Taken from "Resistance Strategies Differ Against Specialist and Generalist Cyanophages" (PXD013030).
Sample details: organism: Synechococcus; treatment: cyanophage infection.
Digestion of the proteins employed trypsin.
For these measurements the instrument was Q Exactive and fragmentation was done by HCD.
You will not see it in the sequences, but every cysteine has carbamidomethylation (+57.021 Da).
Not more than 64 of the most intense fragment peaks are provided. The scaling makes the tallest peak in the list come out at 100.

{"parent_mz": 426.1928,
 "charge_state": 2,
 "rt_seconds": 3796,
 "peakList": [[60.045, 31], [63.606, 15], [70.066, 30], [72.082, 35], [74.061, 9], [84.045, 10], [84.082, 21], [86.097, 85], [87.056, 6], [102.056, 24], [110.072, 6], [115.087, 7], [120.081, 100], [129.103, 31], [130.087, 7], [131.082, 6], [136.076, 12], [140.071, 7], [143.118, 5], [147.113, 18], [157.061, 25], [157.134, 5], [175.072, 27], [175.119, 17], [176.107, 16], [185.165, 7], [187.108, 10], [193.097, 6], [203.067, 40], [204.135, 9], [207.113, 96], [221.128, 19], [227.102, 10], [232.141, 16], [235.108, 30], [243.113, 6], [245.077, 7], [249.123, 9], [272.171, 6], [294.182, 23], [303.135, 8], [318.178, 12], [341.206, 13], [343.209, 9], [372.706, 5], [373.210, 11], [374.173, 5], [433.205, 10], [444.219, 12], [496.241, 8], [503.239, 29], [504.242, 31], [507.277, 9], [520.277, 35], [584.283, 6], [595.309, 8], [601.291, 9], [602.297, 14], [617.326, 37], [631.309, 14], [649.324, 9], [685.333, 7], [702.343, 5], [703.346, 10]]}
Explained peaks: y1 +K at 147.11, y2 +F at 294.18, y4 +PE at 520.28, y5 +E at 649.32, b2 +SD at 203.07, y1-18 at 129.10, y1-17 at 130.09, y5-18 at 631.31, a1 at 60.05, a2 at 175.07, internal PEF at 374.17, P immonium at 70.07, E-18 immonium at 84.05, K-17 immonium at 84.08, E immonium at 102.06, F immonium at 120.08
Proposed sequence: SDEPEFK
Probability correct: 99%
Modified residues: none | Formula: C37H54N8O15 | Calculated monoisotopic mass: 850.3709 Da | Precursor mass error: +0.2 ppm | Intensity explained: 36% | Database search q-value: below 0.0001 | Neutral mass: 850.371 Da | Stretches of unproven order: S1-D2, P4-E5
Looks chimeric with: SFIADGNK (2+), giving b2 at 235.11, y3 at 318.18, y4 at 433.21, y5 at 504.24, y6 at 617.33